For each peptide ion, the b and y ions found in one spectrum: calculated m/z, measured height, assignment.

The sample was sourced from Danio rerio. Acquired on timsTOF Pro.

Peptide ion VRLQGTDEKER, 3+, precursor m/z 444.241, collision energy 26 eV
249.163,38(b4^2)  256.177,38(b2)  277.674,35(b5^2)  281.153,29(y4^2)
304.162,58(y2)  338.667,13(y5^2)  369.261,28(b3)  389.190,79(y6^2)
432.257,100(y3)  497.319,17(b4)  554.341,41(b5)  561.299,30(y4)
616.323,26(y10^2)  655.389,9(b6)  676.326,54(y5)  770.416,47(b7)
777.374,7(y6)  834.395,15(y7)  899.458,7(b8)

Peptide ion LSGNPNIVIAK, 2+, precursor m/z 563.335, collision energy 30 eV
218.150,26(y2)  258.145,8(b3)  331.234,45(y3)  372.188,18(b4)
430.302,51(y4)  469.241,12(b5)  543.386,28(y5)  583.283,47(b6)
657.429,19(y6)  696.367,16(b7)  754.482,100(y7)  795.436,11(b8)
868.525,11(y8)  908.520,11(b9)  925.547,27(y9)  1012.579,19(y10)

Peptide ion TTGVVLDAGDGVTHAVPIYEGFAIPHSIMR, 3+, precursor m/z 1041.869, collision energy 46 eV
260.124,58(b3)  359.193,55(b4)  427.239,55(y7^2)  458.261,52(b5)
462.758,99(y8^2)  506.276,35(y4)  536.292,64(y9^2)  571.345,74(b6)
686.372,13(b7)  710.856,71(y12^2)  740.387,33(y6)  747.383,81(b16^2)
757.409,51(b8)  767.398,17(y13^2)  815.924,85(y14^2)  853.471,80(y7)
865.458,13(y15^2)  900.977,29(y16^2)  924.508,45(y8)  929.457,68(b10)
933.983,48(b19^2)  969.506,49(y17^2)  998.505,13(b20^2)  1020.030,57(y18^2)
1027.016,62(b21^2)  1098.075,81(y20^2)  1100.550,100(b22^2)  1128.598,16(y10)
1136.068,42(b23^2)  1184.099,33(y22^2)  1219.618,13(y23^2)  1257.641,43(y11)
1333.673,38(y25^2)  1383.208,62(y26^2)  1394.691,83(b15)  1420.704,14(y12)
1461.253,17(y28^2)

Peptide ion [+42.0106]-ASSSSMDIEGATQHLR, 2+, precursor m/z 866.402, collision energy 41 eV
288.119,23(b3)  288.203,5(y2)  375.151,23(b4)  425.262,26(y3)
462.183,27(b5)  553.320,28(y4)  593.224,5(b6)  654.368,63(y5)
708.250,42(b7)  725.405,27(y6)  782.427,71(y7)  821.335,17(b8)
911.469,100(y8)  1007.399,15(b10)  1024.553,19(y9)  1078.436,10(b11)
1139.580,15(y10)  1270.621,17(y11)  1357.653,10(y12)  1444.685,10(y13)

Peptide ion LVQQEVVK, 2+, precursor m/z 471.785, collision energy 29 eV
246.181,76(y2)  341.218,17(b3)  345.250,100(y3)  474.292,33(y4)
598.320,36(b5)  602.351,51(y5)  697.388,14(b6)  730.409,49(y6)
829.478,61(y7)

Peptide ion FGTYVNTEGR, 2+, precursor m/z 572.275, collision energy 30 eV
205.097,6(b2)  232.140,17(y2)  306.145,23(b3)  361.183,17(y3)
462.231,29(y4)  469.208,16(b4)  568.277,3(b5)  576.274,100(y5)
675.342,59(y6)  838.405,33(y7)  912.410,6(b8)  939.453,13(y8)
996.474,13(y9)

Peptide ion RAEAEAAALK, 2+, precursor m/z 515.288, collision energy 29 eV
260.197,4(y2)  331.234,4(y3)  357.188,19(b3)  402.271,5(y4)
428.225,21(b4)  473.308,22(y5)  557.268,69(b5)  628.305,58(b6)
673.388,11(y7)  699.342,65(b7)  770.379,100(b8)  802.430,15(y8)
873.468,28(y9)  883.463,36(b9)

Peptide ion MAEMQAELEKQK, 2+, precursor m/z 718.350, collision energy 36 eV
203.085,18(b2)  275.171,26(y2)  332.127,100(b3)  403.266,71(y3)
463.168,19(b4)  532.309,19(y4)  591.227,18(b5)  645.393,19(y5)
662.264,12(b6)  774.436,27(y6)  791.306,12(b7)  845.473,56(y7)
904.390,27(b8)  973.531,40(y8)  1033.433,6(b9)  1104.572,11(y9)
1233.614,9(y10)  1289.586,15(b11)

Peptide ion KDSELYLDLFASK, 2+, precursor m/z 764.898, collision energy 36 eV
234.145,63(y2)  244.129,15(b2)  305.182,53(y3)  331.161,85(b3)
452.250,49(y4)  460.204,86(b4)  565.334,92(y5)  573.288,100(b5)
680.361,37(y6)  736.351,15(b6)  793.445,56(y7)  849.435,12(b7)
956.509,25(y8)  964.462,12(b8)  1069.593,12(y9)  1077.546,45(b9)
1224.615,37(b10)  1285.667,15(y11)

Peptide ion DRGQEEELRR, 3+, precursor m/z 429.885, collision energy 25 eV
222.656,58(y3^2)  272.135,84(b2)  287.177,70(y4^2)  329.157,75(b3)
331.220,38(y2)  351.698,90(y5^2)  416.220,53(y6^2)  457.215,11(b4)
480.249,100(y7^2)  508.760,86(y8^2)  557.268,59(b9^2)  573.347,25(y4)
586.258,69(b5)  702.389,24(y5)  715.301,72(b6)  831.432,51(y6)
844.343,44(b7)

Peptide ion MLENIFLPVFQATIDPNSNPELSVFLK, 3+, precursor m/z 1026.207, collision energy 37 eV
260.197,15(y2)  407.265,76(y3)  466.776,67(y8^2)  488.217,33(b4)
567.314,100(y10^2)  593.366,71(y5)  601.301,20(b5)  672.862,50(y12^2)
706.450,56(y6)  730.375,47(y13^2)  748.370,15(b6)  861.454,32(b7)
872.959,85(y16^2)  932.545,14(y8)  1010.523,68(y18^2)  1057.575,32(b9)
1108.583,65(y20^2)  1133.620,61(y10)  1165.126,41(y21^2)  1204.643,15(b10)
1352.223,14(y24^2)  1403.739,17(b12)

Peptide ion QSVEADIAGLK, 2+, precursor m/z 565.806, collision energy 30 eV
260.197,9(y2)  315.166,100(b3)  317.218,32(y3)  388.255,15(y4)
501.340,25(y5)  515.246,21(b5)  616.366,62(y6)  687.404,63(y7)
743.357,24(b7)  816.446,46(y8)  915.515,9(y9)  984.500,17(b10)
1002.547,9(y10)

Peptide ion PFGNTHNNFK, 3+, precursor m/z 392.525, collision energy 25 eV
245.128,9(b2)  294.181,64(y2)  302.150,25(b3)  327.653,41(b6^2)
330.167,24(y5^2)  380.690,26(y6^2)  384.675,42(b7^2)  408.224,60(y3)
416.193,32(b4)  437.712,39(y7^2)  441.696,43(b8^2)  466.223,70(y8^2)
515.230,4(b9^2)  517.241,14(b5)  522.267,81(y4)  539.757,34(y9^2)
654.299,17(b6)  659.326,100(y5)  760.374,38(y6)  768.342,40(b7)
874.417,11(y7)  882.385,9(b8)  931.438,19(y8)

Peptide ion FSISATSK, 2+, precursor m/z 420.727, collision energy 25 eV
234.145,24(y2)  235.108,22(b2)  335.193,31(y3)  348.192,8(b3)
406.230,19(y4)  435.224,8(b4)  493.262,100(y5)  606.346,81(y6)
693.378,78(y7)